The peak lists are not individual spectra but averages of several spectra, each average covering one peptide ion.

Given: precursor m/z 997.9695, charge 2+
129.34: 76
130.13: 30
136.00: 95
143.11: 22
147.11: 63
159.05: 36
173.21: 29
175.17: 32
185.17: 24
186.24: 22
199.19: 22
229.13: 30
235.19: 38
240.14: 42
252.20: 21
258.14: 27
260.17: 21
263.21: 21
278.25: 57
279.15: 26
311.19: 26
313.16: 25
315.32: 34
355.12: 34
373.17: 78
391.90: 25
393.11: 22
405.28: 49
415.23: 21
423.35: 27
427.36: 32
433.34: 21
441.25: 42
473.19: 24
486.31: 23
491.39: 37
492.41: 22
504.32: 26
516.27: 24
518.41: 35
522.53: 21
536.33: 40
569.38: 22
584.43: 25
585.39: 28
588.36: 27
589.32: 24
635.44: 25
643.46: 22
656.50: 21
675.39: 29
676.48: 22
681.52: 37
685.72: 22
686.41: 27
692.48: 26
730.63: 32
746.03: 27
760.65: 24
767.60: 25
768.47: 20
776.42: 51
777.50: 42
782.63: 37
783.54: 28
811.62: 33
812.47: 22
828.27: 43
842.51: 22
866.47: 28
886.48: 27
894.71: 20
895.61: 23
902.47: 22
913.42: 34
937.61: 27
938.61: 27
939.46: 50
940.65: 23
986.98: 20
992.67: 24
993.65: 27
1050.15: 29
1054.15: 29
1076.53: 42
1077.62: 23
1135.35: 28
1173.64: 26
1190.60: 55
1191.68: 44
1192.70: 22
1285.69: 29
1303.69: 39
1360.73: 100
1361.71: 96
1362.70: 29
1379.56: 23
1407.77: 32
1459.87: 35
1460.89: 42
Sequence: GSIDYVGINHYTSFYMK - 0.99
Molecular formula: C92H131N21O27S
Matched intensity: 40%
Peak labels: 1360.73: y11, 1361.71: y11 iso1, 136.00: immonium Y, 373.17: b4, 147.11: y1, 278.25: y2, 1190.60: y9, 776.42: y6, 939.46: y7, 1191.68: y9 iso1, 1076.53: y8, 441.25: y3, 240.14: b3-18, 536.33: b5, 1303.69: y10, 1459.87: y12, 355.12: b4-18, 730.63: y12^2, 1407.77: b13, 1285.69: y10-18, 675.39: y5, 423.35: y3-18, 588.36: y4, 258.14: b3, 692.48: b7, 635.44: b6, 940.65: y7 iso1, 1077.62: y8 iso1, 902.47: b9-17, 260.17: y2-18

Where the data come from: Species: Zea mays. Fragmentation by HCD. Fragments were measured at unit resolution, so match them within 0.5 m/z.